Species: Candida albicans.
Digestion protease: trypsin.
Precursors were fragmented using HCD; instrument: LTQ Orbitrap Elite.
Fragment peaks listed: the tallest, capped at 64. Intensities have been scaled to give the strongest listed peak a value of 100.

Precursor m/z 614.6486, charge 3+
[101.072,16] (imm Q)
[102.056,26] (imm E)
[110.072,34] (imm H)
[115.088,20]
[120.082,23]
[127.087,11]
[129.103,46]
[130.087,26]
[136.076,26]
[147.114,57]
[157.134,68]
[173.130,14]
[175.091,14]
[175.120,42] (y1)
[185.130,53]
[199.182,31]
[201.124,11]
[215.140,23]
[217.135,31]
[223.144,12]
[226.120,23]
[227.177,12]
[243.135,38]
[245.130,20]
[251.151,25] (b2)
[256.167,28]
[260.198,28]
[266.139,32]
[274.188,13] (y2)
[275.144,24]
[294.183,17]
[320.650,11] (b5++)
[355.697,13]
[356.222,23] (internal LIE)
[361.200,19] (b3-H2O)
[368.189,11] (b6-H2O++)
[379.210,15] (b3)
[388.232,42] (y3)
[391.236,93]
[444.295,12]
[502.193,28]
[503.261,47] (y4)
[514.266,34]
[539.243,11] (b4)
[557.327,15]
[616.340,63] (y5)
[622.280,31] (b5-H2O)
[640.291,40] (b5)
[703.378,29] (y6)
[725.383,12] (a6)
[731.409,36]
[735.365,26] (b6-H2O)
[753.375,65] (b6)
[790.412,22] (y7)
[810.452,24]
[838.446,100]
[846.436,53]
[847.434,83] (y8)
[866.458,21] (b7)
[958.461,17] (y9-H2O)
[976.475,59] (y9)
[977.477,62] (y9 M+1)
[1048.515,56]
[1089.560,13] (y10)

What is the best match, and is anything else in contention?
HLQC(+57.02)TLIEGSSLDNVR, high

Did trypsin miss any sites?
No site was missed.

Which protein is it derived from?
Ubiquinone biosynthesis monooxygenase COQ6, mitochondrial (COQ6, Q5AHZ4), residues 42 to 57.

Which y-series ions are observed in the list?
y1, y2, y3, y4, y5, y6, y7, y8, y9 and y10.